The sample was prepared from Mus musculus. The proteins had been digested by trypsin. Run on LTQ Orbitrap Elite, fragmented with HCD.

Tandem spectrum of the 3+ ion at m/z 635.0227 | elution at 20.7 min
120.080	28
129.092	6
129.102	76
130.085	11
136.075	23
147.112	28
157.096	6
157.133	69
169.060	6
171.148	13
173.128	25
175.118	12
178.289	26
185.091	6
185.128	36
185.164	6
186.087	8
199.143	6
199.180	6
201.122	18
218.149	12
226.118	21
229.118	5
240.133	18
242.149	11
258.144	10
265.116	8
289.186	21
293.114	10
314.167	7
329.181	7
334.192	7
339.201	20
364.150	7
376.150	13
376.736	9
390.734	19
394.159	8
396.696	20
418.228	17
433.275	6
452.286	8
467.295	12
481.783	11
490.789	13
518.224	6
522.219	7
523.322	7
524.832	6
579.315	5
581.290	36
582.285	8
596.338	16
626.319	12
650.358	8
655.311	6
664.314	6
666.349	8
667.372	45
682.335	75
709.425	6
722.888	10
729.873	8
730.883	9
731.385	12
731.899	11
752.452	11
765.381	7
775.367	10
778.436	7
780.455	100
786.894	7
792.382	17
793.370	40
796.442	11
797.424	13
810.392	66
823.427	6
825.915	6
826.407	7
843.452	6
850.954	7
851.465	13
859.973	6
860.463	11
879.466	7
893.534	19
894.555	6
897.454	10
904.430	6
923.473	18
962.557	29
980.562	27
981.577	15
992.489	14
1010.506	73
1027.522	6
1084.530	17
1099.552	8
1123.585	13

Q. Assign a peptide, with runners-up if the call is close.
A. ALEKPQLLSLQTYEAAK (99%)

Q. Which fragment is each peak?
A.
ion	m/z
y1-H2O	129.102
y1-NH3	130.085
imm Y	136.075
y1	147.112
a2	157.133
b2	185.128
y2-NH3	201.122
y2	218.149
internal PQ	226.118
internal EK-H2O	240.133
internal QL	242.149
internal EK	258.144
internal TY	265.116
y3	289.186
internal YE	293.114
b3	314.167
internal SLQ	329.181
b6(2+)	334.192
internal PQL	339.201
internal YEA	364.150
internal TYE-H2O	376.150
b7(2+)	390.734
internal TYE	394.159
y7-H2O(2+)	396.696
y4	418.228
internal PQLL	452.286
internal KPQL	467.295
b9-H2O(2+)	481.783
b9(2+)	490.789
internal QTYE	522.219
y5	581.290
b6-NH3	650.358
y6-H2O	664.314
b6	667.372
y6	682.335
y13-NH3(2+)	722.888
y13(2+)	731.385
b7	780.455
y7-H2O	792.382
y7-NH3	793.370
y7	810.392
b15(2+)	843.452
y15-H2O(2+)	850.954
y15-NH3(2+)	851.465
y15(2+)	859.973
b8	893.534
y8	923.473
b9-H2O	962.557
b9	980.562
y9-H2O	992.489
y9	1010.506
y10	1123.585